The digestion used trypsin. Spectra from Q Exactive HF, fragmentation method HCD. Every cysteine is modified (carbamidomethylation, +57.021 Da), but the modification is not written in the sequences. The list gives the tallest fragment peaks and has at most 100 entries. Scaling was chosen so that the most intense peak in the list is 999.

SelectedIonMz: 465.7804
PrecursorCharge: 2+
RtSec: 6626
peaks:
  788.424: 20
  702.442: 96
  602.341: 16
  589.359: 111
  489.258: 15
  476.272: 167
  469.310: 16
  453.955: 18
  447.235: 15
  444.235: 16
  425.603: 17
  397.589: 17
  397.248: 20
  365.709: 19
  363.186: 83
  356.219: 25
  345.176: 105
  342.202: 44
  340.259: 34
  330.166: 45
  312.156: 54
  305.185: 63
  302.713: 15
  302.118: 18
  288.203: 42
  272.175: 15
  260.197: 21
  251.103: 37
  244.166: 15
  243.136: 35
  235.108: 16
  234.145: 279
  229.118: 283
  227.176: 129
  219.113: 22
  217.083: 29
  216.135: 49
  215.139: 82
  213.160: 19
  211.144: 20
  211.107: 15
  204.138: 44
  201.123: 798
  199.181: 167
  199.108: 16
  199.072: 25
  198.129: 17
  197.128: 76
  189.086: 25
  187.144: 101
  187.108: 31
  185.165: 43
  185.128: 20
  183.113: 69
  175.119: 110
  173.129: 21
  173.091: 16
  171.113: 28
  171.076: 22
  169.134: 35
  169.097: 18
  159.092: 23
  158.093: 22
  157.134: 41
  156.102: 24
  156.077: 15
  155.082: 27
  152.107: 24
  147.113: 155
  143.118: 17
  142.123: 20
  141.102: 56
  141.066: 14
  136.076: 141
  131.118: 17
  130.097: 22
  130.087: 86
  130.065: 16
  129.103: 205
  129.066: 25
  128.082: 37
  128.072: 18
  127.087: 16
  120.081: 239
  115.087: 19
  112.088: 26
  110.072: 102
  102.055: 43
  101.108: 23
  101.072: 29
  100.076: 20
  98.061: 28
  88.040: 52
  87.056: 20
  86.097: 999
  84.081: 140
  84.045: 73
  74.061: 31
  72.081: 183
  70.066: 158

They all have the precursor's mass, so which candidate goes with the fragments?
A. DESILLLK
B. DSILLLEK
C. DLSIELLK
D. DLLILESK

The answer is D. How many b and y ions match? 2 for A, 1 for B, 4 for C and 8 for D.

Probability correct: 99%
Peaks accounted for: 84.045 -> imm E-H2O | 84.081 -> imm K-NH3 | 86.097 -> imm L/I | 88.040 -> a1 | 101.108 -> imm K | 102.055 -> imm E | 129.103 -> y1-H2O | 130.087 -> y1-NH3 | 147.113 -> y1 | 189.086 -> internal-ES-CO | 199.072 -> internal-ES-H2O | 199.181 -> internal-LL-CO | 201.123 -> a2 | 211.107 -> b2-H2O | 215.139 -> internal-LE-CO | 216.135 -> y2-H2O | 217.083 -> internal-ES | 227.176 -> internal-LL | 229.118 -> b2 | 234.145 -> y2 | 243.136 -> internal-LE | 312.156 -> internal-LES-H2O | 330.166 -> internal-LES | 340.259 -> internal-LLI | 342.202 -> b3 | 345.176 -> y3-H2O | 356.219 -> internal-ILE | 363.186 -> y3 | 476.272 -> y4 | 589.359 -> y5 | 702.442 -> y6